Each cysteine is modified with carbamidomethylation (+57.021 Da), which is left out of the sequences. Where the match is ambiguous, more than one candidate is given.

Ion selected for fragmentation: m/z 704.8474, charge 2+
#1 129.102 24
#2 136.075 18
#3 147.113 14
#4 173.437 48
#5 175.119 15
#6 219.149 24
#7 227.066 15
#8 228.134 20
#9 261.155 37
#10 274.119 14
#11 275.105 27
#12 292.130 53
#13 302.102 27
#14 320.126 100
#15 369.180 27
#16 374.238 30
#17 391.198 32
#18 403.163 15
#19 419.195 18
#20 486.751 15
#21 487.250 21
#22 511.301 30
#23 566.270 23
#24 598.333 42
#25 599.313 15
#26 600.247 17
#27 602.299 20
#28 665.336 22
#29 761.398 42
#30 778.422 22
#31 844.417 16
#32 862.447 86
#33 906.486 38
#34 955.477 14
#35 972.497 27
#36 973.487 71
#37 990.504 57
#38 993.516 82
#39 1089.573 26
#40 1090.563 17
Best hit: DGFVQTYSHLGGK
Confidence: confident
Modifications: none
Chemical formula: C63H93N17O20
Theoretical neutral mass: 1407.6783 Da
Precursor mass error: +1.4 ppm
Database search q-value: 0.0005
Taxon: Fusobacterium nucleatum
Neutral mass: 1407.680 Da
Order not shown by the fragments: D1-F3
Peak identities: y1 at 147.11, y3 at 261.16, y4 at 374.24, y5 at 511.30, y6 at 598.33, y7 at 761.40, y8 at 862.45, y9 at 990.50, y10 at 1089.57, b3 at 320.13, b4 at 419.20, y1-H2O at 129.10, y9-H2O at 972.50, y9-NH3 at 973.49, y9-H2O^2+ at 486.75, a3 at 292.13, a4 at 391.20, VQ internal at 228.13, immonium Y at 136.08

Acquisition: The sample is from Fusobacterium nucleatum subsp. nucleatum ATCC 23726. Recorded for this sample: strain: ATCC 23726. The peptides come from proteins digested with trypsin. Precursors were fragmented using HCD; instrument: Orbitrap Fusion.